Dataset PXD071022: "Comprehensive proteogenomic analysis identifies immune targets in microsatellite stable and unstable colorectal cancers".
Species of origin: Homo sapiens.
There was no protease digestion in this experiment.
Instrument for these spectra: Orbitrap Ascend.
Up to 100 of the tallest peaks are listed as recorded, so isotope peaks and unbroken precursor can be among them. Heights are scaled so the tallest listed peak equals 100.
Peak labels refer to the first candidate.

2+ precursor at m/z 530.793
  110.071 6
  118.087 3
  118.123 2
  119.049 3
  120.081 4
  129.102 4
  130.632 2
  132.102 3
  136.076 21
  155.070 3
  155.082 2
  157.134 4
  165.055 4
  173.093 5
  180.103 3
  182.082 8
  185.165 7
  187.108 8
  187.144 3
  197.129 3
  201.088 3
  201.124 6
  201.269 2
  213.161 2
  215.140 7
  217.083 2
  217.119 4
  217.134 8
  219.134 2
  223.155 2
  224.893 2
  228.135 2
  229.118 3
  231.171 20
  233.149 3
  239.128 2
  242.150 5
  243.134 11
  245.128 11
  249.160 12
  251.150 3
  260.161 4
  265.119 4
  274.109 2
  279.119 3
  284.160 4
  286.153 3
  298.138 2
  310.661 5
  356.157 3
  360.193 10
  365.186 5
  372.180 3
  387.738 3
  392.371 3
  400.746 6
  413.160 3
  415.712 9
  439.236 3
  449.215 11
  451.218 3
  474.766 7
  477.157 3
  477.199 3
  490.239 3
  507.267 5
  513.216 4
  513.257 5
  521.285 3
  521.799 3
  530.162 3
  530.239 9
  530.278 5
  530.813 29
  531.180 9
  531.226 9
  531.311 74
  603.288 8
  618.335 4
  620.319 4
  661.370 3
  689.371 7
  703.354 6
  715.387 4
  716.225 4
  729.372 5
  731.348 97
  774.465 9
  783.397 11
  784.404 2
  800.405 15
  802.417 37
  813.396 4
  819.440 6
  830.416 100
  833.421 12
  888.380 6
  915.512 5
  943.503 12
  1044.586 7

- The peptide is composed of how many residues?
  9 residues.

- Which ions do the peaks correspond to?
  118.087: y1+ | 231.171: y2+ | 286.153: b2+ | 449.215: b3+ | 603.288: b5+ | 731.348: b6+ | 830.416: b7+ | 415.712: b7++ | 943.503: b8+ | 213.161: y2-H2O+ | 813.396: b7-NH3+ | 703.354: a6+ | 802.417: a7+ | 915.512: a8+ | 155.082: int(PG) | 228.135: int(QV) | 136.076: Imm-Y

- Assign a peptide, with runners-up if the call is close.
  REYPGQVLV [99%]

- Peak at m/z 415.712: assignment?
  The peak at m/z 415.712 comes from b7++, that is, the first 7 residues (REYPGQV), charge 2+.

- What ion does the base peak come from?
  m/z 830.416 is due to b7+, that is, the first 7 residues (REYPGQV), charge 1+.

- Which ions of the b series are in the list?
  b2, b3, b5, b6, b7 and b8.